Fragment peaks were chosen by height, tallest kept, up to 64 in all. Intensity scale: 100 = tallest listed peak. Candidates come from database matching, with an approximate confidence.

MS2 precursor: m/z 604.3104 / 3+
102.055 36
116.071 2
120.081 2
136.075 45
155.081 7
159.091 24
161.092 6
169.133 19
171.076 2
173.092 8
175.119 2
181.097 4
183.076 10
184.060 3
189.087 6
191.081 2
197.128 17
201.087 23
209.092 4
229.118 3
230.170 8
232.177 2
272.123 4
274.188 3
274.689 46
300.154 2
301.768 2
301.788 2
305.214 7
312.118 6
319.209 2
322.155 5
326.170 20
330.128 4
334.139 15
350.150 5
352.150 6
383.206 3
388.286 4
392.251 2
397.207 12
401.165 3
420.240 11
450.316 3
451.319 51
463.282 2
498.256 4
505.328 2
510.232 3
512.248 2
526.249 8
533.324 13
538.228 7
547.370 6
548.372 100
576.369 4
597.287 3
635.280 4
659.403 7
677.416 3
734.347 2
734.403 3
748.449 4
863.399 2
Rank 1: TSYWPVEAEAEPK(tmtpro)
Reliability: secure
Formula: C77[13C]7H124N16[15N]2O26
Error: -0.9 ppm
Bond coverage: 10 of 12
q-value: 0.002
Order not shown by the fragments: T1-S2, A8-E9
Assignments:
- 548.372: y2
- 451.319: y1
- 274.689: y2^2
- 136.075: Imm-Y
- 102.055: Imm-E
- 159.091: Imm-W
- 201.087: internal-EA
- 326.170: internal-PVE
- 169.133: internal-PV-CO
- 197.128: internal-PV
- 334.139: b3-H2O
- 397.207: internal-PVEA
- 183.076: internal-EA-H2O
- 526.249: internal-PVEAE
- 173.092: internal-EA-CO
- 538.228: b4
- 305.214: intact tag
- 659.403: y3-H2O
- 352.150: b3
- 312.118: internal-EAE-H2O
- 161.092: a2
- 189.087: b2
- 350.150: internal-YW
- 322.155: internal-YW-CO
- 272.123: internal-AEA
- 748.449: y4
- 635.280: b5
- 330.128: internal-EAE
- 597.287: internal-PVEAEA
- 510.232: a4
- 383.206: internal-WPV
- 677.416: y3
- 229.118: internal-VE
- 401.165: internal-EAEA
- 863.399: b7
- 734.347: b6
- 300.154: internal-VEA
- 512.248: internal-WPVE
- 171.076: b2-H2O

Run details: Species: Arabidopsis thaliana. Conditions of this sample: material: seedlings; medium: MS solid medium. Digestion enzyme: trypsin. The mass spectrometer used was Q Exactive HF, with HCD as the fragmentation method.